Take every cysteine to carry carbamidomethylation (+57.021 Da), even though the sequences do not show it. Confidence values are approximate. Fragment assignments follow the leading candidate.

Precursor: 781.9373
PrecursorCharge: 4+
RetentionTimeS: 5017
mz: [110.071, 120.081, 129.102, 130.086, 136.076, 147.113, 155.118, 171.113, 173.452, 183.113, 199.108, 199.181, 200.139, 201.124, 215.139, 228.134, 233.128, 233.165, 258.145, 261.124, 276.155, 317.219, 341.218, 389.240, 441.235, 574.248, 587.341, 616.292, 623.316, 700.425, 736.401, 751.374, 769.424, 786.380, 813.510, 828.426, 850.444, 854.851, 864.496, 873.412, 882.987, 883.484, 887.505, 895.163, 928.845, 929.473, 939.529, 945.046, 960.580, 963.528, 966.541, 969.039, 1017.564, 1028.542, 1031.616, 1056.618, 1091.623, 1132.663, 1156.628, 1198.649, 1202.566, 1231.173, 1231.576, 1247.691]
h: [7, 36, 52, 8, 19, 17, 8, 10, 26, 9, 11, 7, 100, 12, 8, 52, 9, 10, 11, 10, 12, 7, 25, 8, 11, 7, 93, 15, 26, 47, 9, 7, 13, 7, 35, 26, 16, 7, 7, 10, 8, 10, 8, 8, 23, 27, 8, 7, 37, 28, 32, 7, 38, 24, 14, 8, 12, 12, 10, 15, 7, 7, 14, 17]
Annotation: y1 at 147.113 | y2 at 276.155 | y3 at 389.240 | y5 at 587.341 | y6 at 700.425 | y7 at 813.510 | y8 at 960.580 | y9 at 1031.616 | y10 at 1132.663 | y11 at 1247.691 | y16²⁺ at 887.505 | y17²⁺ at 969.039 | y18²⁺ at 1017.564 | y24³⁺ at 895.163 | y25³⁺ at 928.845 | y26³⁺ at 966.541 | b2 at 228.134 | b3 at 341.218 | b7 at 751.374 | b8 at 850.444 | b9 at 963.528 | b10 at 1091.623 | b16²⁺ at 882.987 | b17²⁺ at 939.529 | b21²⁺ at 1156.628 | y1-H2O at 129.102 | y1-NH3 at 130.086 | y2-H2O at 258.145 | a2 at 200.139 | int. IG at 171.113 | int. PT at 199.108 | int. LT at 215.139 | int. PY-CO at 233.128 | int. PY at 261.124 | int. PTIE at 441.235 | Imm-H at 110.071 | Imm-F at 120.081 | Imm-Y at 136.076 | b16²⁺ 13C at 883.484
Interpretation: NLLTGHDVLKPYIGDKIDTAFILPTIEK (0.99)
Mods: none; Calculated mass: 3123.7220 Da; Precursor error: -0.6 ppm; Matched intensity: 73%; Bond coverage: 20 of 27

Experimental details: Organisms in this study: Sulfurospirillum multivorans and Sulfurospirillum cavolei NBRC 109482. Proteolysis was carried out with trypsin. Recorded with HCD fragmentation (instrument: Orbitrap Fusion).